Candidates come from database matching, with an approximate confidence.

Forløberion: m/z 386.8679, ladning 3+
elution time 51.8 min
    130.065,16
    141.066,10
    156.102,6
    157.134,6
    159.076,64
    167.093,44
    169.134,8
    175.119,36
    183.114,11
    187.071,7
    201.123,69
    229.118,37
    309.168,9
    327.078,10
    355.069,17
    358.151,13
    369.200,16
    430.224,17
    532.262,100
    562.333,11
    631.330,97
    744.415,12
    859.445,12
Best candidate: DALDIVYH[+57.0215]R (90%)
Modified residues: carbamidomethylation on H8 | Calculated mass: 1157.5829 Da | Matched intensity: 77% | Cleavages seen: 7 of 8 | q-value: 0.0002 | From protein: Nebulin (Neb, A0A571BF58) | Residues the ladder does not order: D1-A2
Marked peaks: 159.076 a2 | 175.119 y1 | 187.071 b2 | 201.123 int. LD-CO | 229.118 int. LD | 358.151 int. YH[+57.0215] | 369.200 y2 | 430.224 y6(2+) | 532.262 y3 | 631.330 y4 | 744.415 y5 | 859.445 y6

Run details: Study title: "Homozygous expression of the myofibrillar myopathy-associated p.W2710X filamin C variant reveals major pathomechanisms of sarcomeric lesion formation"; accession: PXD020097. Sample from Mus musculus. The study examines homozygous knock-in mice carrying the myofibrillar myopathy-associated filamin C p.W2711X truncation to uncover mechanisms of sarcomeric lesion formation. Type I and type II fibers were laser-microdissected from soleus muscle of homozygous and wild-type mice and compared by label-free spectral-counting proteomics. Protein digestion was performed with trypsin. Recorded on Q Exactive.